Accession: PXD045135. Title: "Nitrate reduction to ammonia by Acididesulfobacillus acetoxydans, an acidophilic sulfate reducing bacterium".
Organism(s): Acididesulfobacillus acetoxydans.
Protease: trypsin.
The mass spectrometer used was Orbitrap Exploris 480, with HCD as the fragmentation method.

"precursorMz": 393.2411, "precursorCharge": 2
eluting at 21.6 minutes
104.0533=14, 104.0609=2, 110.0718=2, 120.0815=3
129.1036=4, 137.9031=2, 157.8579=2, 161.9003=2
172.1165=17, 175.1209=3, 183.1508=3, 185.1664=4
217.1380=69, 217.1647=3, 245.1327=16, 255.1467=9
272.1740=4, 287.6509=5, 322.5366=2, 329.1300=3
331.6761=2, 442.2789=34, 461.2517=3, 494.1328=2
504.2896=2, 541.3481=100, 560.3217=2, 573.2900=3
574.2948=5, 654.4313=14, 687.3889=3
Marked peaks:
imm(M)	104.05
y1+	175.12
a2+	217.14
b2+	245.13
y2-NH3+	255.15
y2+	272.17
y4+	442.28
y5+	541.35
y6+	654.43
Sequence: MIVGLPR
Confidence in the match: very high, 99%
Close rivals: -
Modified residues: none
Elemental formula: C35H64N10O8S
Share of listed intensity explained: 78%
Backbone bonds with an ion: 5 of 6
Organism: Acididesulfobacillus acetoxydans